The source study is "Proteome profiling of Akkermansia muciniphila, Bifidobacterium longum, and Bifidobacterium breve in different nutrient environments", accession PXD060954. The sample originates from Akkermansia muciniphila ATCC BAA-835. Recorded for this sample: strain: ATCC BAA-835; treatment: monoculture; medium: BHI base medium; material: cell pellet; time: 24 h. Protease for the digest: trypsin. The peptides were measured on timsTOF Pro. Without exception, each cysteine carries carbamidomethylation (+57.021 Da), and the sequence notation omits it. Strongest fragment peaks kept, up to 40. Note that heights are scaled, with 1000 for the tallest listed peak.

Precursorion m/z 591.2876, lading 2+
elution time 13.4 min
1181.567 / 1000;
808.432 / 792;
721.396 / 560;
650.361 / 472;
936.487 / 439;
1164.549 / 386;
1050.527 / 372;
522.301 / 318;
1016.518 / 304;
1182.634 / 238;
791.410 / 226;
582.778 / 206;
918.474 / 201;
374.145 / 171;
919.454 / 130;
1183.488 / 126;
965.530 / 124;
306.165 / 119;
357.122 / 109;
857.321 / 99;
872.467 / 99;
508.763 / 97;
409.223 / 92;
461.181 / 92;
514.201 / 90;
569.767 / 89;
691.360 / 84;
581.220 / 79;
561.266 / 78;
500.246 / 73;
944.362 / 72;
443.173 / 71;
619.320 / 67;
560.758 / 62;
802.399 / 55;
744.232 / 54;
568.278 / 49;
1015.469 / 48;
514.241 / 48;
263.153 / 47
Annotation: b3-NH3 at 357.122; b3 at 374.145; y3 at 409.223; b4-H2O at 443.173; b4 at 461.181; b5-H2O at 514.201; y4 at 522.301; precursor-NH3(2+) at 582.778; y5 at 650.361; y6 at 721.396; y7-NH3 at 791.410; y7 at 808.432; y8-H2O at 918.474; y8-NH3 at 919.454; y8 at 936.487; y9 at 1050.527; precursor at 1181.567
Suggested sequence: MNQSAQLFSR [very high]
Mods: none; Error: -4.4 ppm; Share of listed intensity explained: 68%; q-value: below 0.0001; Protein match: Glutamate-1-semialdehyde 2,1-aminomutase (hemL, B2UNE3); Location: 1-10; Order taken from the database: F8-R10